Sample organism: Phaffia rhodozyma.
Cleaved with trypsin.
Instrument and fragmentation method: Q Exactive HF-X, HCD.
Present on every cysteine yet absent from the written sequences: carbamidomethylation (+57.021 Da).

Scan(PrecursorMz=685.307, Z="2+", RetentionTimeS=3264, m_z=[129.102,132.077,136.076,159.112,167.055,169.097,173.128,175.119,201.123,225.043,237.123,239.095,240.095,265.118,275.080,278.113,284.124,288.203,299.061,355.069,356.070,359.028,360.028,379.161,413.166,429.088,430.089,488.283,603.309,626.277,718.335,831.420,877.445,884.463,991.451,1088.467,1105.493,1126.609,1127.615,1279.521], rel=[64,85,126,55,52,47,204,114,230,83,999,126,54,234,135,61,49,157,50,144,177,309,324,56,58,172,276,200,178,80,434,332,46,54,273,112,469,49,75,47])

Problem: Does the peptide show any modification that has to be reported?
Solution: Nope.

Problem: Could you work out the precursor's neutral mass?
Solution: By the relation M = (m/z − 1.00728) × 2, M is 1368.599 Da.

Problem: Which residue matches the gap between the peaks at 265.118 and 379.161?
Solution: Between the peaks lies a gap of 114.043, matching asparagine (N), for which the residue mass is 114.043.

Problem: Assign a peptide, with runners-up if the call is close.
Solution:
- TYNCLDDAELR - high

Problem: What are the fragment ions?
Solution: y1 175.12; y2 288.20; y4 488.28; y5 603.31; y6 718.34; y7 831.42; y8 991.45; y9 1105.49; b2 265.12; b3 379.16; y9-NH3 1088.47; a2 237.12; internal NC 275.08; internal YN 278.11; immonium Y 136.08

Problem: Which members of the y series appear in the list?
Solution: y1, y2, y4, y5, y6, y7, y8 and y9.

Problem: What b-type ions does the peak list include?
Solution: b2 and b3.

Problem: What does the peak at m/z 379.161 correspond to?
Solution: That's b3 at m/z 379.161, in other words the first 3 residues (TYN), charge 1+.

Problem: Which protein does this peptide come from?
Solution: Monothiol glutaredoxin-5, mitochondrial (A0A0F7SIY9), residues 86 to 96.